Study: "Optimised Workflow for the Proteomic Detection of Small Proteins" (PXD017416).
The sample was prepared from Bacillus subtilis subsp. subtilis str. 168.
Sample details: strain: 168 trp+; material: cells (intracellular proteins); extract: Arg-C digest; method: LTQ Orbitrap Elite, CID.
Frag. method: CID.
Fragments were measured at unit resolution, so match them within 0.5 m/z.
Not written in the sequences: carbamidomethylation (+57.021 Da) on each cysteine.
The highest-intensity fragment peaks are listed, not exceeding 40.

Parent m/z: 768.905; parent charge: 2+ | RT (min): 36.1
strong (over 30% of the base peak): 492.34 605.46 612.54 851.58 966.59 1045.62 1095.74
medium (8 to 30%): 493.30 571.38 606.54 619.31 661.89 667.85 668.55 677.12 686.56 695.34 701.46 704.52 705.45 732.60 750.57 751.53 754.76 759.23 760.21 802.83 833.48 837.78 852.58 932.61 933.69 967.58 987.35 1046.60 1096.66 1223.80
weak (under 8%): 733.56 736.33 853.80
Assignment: ALEKEDFVLPGYR
Confidence in the match: very strong
Molecular formula: C71H109N17O21
Calculated mass: 1535.7984 Da
Share of listed intensity explained: 74%
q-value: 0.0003
Source protein: Pyruvate dehydrogenase E1 component subunit alpha (pdhA, P21881)
Protein positions: 94-106
Species: Bacillus subtilis
Termini: one end was not made by the enzyme
Residues whose order the peaks leave open: A1-L2, P10-R13
Identified fragments: 492.34 -> y4 | 605.46 -> y5 | 704.52 -> y6 | 851.58 -> y7 | 966.59 -> y8 | 1095.74 -> y9 | 1223.80 -> y10 | 612.54 -> y10²⁺ | 677.12 -> y11²⁺ | 571.38 -> b5 | 833.48 -> b7 | 932.61 -> b8 | 1045.62 -> b9 | 493.30 -> y4 M+1 | 606.54 -> y5 M+1 | 705.45 -> y6 M+1 | 852.58 -> y7 M+1 | 933.69 -> b8 M+1 | 967.58 -> y8 M+1 | 1046.60 -> b9 M+1 | 1096.66 -> y9 M+1